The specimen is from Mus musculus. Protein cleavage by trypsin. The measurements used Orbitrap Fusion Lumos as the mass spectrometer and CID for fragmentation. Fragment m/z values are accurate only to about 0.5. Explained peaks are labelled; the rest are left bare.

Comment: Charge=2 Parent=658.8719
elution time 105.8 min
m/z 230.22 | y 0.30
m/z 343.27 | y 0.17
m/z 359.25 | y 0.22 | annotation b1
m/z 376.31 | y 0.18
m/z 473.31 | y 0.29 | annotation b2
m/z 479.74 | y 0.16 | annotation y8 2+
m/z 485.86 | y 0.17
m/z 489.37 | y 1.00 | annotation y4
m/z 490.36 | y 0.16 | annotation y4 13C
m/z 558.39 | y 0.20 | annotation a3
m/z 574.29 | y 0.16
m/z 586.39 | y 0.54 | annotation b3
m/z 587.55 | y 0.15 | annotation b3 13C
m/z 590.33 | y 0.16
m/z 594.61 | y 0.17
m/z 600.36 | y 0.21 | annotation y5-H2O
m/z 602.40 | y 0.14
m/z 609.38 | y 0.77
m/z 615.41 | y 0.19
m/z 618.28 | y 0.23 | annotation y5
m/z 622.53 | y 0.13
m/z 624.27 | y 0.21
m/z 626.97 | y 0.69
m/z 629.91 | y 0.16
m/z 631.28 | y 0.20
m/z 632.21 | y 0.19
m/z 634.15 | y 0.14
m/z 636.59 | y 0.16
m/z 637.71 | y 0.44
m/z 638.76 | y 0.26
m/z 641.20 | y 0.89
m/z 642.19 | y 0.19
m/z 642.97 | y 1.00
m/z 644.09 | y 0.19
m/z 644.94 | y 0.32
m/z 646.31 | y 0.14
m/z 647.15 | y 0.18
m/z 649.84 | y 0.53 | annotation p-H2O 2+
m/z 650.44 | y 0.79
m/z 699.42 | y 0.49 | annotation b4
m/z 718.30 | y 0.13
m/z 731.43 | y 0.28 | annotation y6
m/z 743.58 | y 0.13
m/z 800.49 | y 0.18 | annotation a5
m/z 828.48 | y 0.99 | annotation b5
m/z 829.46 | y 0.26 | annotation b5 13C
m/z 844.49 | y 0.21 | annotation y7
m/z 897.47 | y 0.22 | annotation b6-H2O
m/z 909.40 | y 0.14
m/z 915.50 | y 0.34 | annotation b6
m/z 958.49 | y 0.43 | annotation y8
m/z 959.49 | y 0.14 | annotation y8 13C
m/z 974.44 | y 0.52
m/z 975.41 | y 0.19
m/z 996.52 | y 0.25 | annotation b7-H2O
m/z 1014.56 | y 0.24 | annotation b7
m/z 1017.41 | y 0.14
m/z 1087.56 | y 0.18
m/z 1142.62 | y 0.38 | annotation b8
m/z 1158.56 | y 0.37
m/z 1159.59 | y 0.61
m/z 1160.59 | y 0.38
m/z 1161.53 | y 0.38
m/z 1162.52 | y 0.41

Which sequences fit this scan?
{"[+229.1629]-ENLLESVQR": "99%"}

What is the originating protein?
Nuclear distribution protein nudE homolog 1 (Nde1, Q9CZA6), residues 160 to 168.

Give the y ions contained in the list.
y4, y5, y6, y7 and y8.

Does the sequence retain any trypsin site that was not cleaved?
The peptide contains none.